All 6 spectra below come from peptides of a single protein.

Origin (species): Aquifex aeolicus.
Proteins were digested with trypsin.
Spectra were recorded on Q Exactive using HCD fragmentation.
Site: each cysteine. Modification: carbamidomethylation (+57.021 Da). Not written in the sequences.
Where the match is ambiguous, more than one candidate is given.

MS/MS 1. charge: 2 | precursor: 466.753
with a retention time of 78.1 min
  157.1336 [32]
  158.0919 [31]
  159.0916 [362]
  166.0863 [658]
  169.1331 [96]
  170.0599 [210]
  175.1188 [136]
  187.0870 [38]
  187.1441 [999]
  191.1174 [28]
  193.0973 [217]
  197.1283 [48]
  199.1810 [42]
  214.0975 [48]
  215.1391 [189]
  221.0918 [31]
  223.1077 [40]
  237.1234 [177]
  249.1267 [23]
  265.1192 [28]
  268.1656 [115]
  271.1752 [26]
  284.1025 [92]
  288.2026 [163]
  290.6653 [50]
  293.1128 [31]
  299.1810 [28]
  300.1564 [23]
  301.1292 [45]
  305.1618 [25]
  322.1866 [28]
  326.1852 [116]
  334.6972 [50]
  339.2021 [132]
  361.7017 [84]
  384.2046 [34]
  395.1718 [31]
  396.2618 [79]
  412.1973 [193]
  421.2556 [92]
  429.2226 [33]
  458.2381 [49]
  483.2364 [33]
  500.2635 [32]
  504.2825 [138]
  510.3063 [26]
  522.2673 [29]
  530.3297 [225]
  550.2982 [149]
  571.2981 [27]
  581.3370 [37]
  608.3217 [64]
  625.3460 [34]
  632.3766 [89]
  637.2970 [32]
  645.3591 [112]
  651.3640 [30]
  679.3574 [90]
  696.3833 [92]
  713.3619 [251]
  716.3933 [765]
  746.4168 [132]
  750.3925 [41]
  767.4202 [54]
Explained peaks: y1 (166.0863), y2 (237.1234), y5 (504.2825), y6 (632.3766), y7 (746.4168), b2 (301.1292), b3 (429.2226), b5 (625.3460), b6 (696.3833), b7 (767.4202), b2-NH3 (284.1025), b3-NH3 (412.1973), b5-NH3 (608.3217), b6-NH3 (679.3574), b7-NH3 (750.3925), precursor-NH3++ (458.2381), int. PVA (268.1656), int. PVAA (339.2021), int. KPVA (396.2618), imm(W) (159.0916)
Interpretation: WNKPVAAF
Posterior probability: 99%

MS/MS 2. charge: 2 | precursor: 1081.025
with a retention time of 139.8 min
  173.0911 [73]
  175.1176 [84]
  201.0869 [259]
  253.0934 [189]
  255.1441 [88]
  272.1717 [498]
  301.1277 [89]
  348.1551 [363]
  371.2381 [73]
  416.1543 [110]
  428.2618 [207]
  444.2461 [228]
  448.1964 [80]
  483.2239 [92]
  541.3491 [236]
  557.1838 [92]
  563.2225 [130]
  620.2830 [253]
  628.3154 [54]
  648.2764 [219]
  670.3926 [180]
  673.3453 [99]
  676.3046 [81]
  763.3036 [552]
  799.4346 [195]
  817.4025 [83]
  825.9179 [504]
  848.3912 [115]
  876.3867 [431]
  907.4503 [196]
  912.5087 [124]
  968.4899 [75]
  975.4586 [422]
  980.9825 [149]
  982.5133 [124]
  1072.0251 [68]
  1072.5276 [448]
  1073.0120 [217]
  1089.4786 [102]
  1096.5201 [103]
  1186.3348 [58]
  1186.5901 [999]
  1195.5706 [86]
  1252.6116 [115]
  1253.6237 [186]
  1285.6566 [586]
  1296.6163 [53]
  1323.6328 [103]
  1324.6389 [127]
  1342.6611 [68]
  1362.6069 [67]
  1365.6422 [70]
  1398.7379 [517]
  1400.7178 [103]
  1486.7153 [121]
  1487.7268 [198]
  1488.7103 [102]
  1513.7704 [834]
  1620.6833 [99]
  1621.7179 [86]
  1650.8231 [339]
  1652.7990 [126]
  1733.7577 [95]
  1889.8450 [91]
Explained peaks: y1 (175.1176), y2 (272.1717), y3 (371.2381), y4 (428.2618), y5 (541.3491), y6 (670.3926), y7 (799.4346), y8 (912.5087), y9 (1072.5276), y10 (1186.5901), y11 (1285.6566), y12 (1398.7379), y13 (1513.7704), y14 (1650.8231), y14++ (825.9179), y15++ (907.4503), y16++ (980.9825), b2 (201.0869), b3 (348.1551), b5 (648.2764), b6 (763.3036), b7 (876.3867), b8 (975.4586), b11 (1362.6069), b13 (1620.6833), b14 (1733.7577), b16 (1889.8450), y2-NH3 (255.1441), y14-NH3++ (817.4025), a2 (173.0911), a5 (620.2830), a7 (848.3912), precursor-H2O++ (1072.0251), int. HD (253.0934), int. YH (301.1277), int. YHD (416.1543), int. FYH (448.1964), int. FYHD (563.2225)
Interpretation: AEFYHDLVNCIEELGVPR
Posterior probability: 99%

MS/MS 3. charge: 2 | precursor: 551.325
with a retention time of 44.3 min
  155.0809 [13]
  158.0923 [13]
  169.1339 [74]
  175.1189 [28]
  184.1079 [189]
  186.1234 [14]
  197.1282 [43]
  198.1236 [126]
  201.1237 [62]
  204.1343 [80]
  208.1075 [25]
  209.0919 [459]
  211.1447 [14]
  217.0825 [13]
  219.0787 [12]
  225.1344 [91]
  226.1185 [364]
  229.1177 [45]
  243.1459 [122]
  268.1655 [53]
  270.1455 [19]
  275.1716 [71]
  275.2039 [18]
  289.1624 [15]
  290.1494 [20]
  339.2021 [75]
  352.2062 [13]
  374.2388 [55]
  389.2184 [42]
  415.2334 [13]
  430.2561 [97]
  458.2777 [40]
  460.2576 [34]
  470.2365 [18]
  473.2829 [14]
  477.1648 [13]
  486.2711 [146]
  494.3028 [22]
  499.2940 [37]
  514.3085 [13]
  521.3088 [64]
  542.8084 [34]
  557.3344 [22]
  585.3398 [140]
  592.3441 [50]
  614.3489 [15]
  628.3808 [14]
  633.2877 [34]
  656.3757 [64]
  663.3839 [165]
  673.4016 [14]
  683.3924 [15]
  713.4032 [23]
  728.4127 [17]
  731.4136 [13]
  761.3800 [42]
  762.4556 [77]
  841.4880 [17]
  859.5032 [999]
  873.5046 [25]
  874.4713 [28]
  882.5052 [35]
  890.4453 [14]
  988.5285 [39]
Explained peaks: y2 (204.1343), y3 (275.1716), y4 (374.2388), y5 (521.3088), y6 (592.3441), y7 (663.3839), y8 (762.4556), y9 (859.5032), y9++ (430.2561), y10++ (494.3028), b2 (243.1459), b7 (728.4127), y2-H2O (186.1234), b2-H2O (225.1344), b2-NH3 (226.1185), precursor-NH3++ (542.8084), int. PV-CO (169.1339), int. PV (197.1282), int. PVA (268.1655), int. AAF (290.1494), int. PVAA (339.2021), int. VAAF (389.2184), int. PVAAF (486.2711), int. PVAAFV (585.3398)
Interpretation: NKPVAAFVAGK
Posterior probability: 99%

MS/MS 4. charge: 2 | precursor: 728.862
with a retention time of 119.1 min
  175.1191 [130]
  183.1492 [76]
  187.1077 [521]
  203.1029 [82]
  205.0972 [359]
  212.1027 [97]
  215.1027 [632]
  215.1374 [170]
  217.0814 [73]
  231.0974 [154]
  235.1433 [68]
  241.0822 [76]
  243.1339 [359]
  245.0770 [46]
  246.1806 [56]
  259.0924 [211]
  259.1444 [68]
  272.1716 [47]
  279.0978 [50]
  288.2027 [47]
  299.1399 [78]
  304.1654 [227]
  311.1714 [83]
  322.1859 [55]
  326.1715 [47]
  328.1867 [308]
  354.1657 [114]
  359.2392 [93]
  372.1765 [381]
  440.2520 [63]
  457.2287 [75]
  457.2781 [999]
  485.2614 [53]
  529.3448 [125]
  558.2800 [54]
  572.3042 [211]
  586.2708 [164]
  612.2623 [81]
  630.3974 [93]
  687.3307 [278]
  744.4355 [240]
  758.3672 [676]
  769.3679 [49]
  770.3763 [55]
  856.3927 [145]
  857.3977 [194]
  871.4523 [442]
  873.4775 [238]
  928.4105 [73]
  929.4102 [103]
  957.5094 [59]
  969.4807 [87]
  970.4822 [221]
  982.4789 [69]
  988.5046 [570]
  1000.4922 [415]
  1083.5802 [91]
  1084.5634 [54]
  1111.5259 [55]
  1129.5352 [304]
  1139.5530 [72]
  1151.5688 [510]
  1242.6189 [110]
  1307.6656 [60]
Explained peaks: y2 (246.1806), y4 (457.2781), y5 (572.3042), y6 (687.3307), y7 (758.3672), y8 (871.4523), y9 (1000.4922), y10 (1129.5352), y11 (1242.6189), b2 (215.1027), b3 (328.1867), b4 (457.2287), b5 (586.2708), y4-NH3 (440.2520), y9-H2O (982.4789), y10-H2O (1111.5259), a2 (187.1077), a5 (558.2800), int. PN (212.1027), int. LE-CO (215.1374), int. EE-CO (231.0974), int. EE-H2O (241.0822), int. LE (243.1339), int. EE (259.0924), int. PNV (311.1714), int. LEE-H2O (354.1657), int. LEE (372.1765), int. LEEI (485.2614)
Interpretation: DVLEEIADDPNVK
Posterior probability: 99%

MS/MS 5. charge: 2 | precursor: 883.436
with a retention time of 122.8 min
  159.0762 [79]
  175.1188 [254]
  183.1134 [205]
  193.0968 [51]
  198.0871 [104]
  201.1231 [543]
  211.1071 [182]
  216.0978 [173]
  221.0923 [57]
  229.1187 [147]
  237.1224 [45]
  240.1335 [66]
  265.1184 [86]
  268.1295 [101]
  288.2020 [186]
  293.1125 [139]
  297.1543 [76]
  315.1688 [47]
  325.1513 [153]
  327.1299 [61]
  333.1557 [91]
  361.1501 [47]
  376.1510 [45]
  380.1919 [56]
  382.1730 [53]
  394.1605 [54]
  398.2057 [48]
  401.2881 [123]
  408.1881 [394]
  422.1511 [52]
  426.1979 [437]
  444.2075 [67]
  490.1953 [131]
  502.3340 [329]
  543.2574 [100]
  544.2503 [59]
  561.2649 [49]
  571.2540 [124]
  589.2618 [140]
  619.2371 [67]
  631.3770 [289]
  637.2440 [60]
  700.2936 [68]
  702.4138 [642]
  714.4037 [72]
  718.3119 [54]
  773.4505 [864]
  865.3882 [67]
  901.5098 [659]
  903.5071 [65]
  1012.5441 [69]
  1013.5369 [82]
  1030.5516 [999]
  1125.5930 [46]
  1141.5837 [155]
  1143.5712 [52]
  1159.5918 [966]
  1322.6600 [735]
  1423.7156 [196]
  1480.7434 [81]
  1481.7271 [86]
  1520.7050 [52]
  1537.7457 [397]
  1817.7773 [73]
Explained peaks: y1 (175.1188), y2 (288.2020), y3 (401.2881), y4 (502.3340), y5 (631.3770), y6 (702.4138), y7 (773.4505), y8 (901.5098), y9 (1030.5516), y10 (1159.5918), y11 (1322.6600), y12 (1423.7156), y14 (1537.7457), b2 (229.1187), b5 (444.2075), y9-H2O (1012.5441), y9-NH3 (1013.5369), y10-H2O (1141.5837), y14-NH3 (1520.7050), b2-H2O (211.1071), b3-H2O (268.1295), b4-H2O (325.1513), b5-H2O (426.1979), b6-H2O (589.2618), b7-H2O (718.3119), a2 (201.1231), int. GT (159.0762), int. GGT-H2O (198.0871), int. GGT (216.0978), int. TY-CO (237.1224), int. TY (265.1184), int. YE (293.1125), int. VGGT (315.1688), int. TYE-H2O (376.1510), int. TYE (394.1605)
Interpretation: EVGGTYEEQAAETILR
Posterior probability: 99%

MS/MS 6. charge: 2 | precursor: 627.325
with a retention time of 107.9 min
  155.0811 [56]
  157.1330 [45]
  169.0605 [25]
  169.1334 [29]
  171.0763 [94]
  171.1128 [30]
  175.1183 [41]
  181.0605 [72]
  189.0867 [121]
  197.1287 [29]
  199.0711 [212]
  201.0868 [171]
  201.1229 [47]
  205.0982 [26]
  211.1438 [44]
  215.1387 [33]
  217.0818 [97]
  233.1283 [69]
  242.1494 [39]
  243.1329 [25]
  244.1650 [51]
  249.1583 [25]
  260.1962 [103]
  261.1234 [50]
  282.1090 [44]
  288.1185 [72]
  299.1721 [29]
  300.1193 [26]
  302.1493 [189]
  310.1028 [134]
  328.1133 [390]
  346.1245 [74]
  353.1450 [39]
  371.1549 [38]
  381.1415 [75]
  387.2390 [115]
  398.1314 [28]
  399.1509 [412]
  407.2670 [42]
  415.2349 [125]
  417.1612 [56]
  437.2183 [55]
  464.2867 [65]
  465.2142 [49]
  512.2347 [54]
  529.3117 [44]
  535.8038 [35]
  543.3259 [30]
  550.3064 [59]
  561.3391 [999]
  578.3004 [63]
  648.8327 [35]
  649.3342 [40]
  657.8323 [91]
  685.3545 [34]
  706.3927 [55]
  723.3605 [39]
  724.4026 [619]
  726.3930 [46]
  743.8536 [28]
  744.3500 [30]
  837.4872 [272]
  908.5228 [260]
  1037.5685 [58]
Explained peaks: y2 (260.1962), y3 (407.2670), y4 (464.2867), y5 (561.3391), y6 (724.4026), y7 (837.4872), y8 (908.5228), y9 (1037.5685), b2 (217.0818), b3 (346.1245), b4 (417.1612), b2-H2O (199.0711), b3-H2O (328.1133), b4-H2O (399.1509), b5-H2O (512.2347), a2 (189.0867), int. PG (155.0811), int. EA (201.0868), int. GF (205.0982), int. YP-CO (233.1283), int. YP (261.1234), int. SEA (288.1185), int. PGF (302.1493), int. PGFI (415.2349), int. YPGF (465.2142)
Interpretation: ESEALYPGFIK
Posterior probability: 99%

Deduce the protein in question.
Succinyl-CoA ligase alpha subunit (sucD1, O67729).

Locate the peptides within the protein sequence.
ESEALYPGFIK (54-64), DVLEEIADDPNVK (226-238), EVGGTYEEQAAETILR (245-260), WNKPVAAF (267-274), NKPVAAFVAGK (268-278), AEFYHDLVNCIEELGVPR (322-339).

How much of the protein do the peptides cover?
Coverage = 70/368 residues = 19%.